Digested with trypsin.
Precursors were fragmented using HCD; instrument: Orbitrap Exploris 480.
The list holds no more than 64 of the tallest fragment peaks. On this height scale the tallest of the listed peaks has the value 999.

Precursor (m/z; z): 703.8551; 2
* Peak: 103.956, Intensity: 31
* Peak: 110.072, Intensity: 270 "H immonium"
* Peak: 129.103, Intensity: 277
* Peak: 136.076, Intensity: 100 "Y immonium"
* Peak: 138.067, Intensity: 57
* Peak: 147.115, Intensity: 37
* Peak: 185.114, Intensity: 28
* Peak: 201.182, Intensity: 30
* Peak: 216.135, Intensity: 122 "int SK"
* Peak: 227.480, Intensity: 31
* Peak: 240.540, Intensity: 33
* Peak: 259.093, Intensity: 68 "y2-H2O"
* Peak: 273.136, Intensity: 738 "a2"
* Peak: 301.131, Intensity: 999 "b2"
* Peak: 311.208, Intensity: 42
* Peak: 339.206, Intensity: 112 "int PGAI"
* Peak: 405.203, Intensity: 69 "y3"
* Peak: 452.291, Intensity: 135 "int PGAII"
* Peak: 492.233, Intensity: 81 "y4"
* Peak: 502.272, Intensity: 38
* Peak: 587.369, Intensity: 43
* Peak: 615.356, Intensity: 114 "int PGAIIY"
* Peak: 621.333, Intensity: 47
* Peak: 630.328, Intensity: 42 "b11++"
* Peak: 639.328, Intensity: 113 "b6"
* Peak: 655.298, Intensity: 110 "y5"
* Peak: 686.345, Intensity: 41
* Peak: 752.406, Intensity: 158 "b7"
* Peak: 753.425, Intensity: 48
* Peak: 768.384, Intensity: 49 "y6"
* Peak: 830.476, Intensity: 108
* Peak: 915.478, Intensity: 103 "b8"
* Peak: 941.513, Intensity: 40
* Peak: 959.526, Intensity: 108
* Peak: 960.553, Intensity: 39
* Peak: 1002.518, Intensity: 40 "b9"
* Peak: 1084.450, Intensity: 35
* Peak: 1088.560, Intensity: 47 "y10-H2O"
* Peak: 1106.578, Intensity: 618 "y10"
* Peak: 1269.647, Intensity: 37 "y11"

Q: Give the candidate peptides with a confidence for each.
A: HYPGAIIYSKEE
Confidence in the match: almost certain, 99%
Alternative assignments: -

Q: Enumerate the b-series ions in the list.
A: b2, b6, b7, b8, b9 and b11.

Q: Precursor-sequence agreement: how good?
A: Theoretical m/z 703.8512; mass error +5.6 ppm.